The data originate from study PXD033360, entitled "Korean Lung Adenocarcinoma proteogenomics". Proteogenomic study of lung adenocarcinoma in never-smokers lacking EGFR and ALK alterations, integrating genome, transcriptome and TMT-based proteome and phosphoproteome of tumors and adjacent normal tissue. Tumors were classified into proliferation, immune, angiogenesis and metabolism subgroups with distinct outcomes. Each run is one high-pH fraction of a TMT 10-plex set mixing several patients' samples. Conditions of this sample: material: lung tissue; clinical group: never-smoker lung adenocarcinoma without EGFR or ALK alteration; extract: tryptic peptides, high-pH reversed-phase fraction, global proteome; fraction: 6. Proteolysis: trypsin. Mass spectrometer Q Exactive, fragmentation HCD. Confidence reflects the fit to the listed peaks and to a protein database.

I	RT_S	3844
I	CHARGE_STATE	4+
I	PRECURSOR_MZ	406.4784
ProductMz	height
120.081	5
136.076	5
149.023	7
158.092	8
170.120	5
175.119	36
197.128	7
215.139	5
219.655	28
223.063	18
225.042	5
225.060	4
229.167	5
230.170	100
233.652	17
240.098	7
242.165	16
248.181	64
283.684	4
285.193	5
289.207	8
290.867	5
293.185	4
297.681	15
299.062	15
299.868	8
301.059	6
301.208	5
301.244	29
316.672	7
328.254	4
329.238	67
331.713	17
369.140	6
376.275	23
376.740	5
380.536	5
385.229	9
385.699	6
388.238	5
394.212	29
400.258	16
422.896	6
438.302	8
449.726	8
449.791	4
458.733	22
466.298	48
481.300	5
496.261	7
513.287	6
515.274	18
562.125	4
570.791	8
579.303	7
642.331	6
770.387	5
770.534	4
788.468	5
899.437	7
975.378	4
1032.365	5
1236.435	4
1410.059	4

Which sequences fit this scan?
[TMT6plex]-VHQLEQEQARR, very strong

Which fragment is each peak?
158.092: y1-NH3, 175.119: y1, 230.170: tag ion, 233.652: b2^2, 297.681: b3^2, 301.244: a1, 329.238: b1, 385.229: y3-NH3, 385.699: y6-NH3^2, 394.212: y6^2, 438.302: a2, 449.726: y7-H2O^2, 458.733: y7^2, 466.298: b2, 513.287: y4-NH3, 515.274: y8^2, 570.791: y9-NH3^2, 579.303: y9^2, 642.331: y5-NH3, 770.387: y6-NH3, 899.437: y7-NH3

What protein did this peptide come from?
BSD domain-containing protein 1 (BSDC1, Q9NW68), residues 194 to 204.

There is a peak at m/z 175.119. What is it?
The peak at m/z 175.119 comes from y1, that is, the last residue (R), charge 1+.

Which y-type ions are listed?
y1, y6, y7, y8 and y9.

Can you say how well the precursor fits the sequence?
With a calculated m/z of 406.4786, the error comes to -0.4 ppm.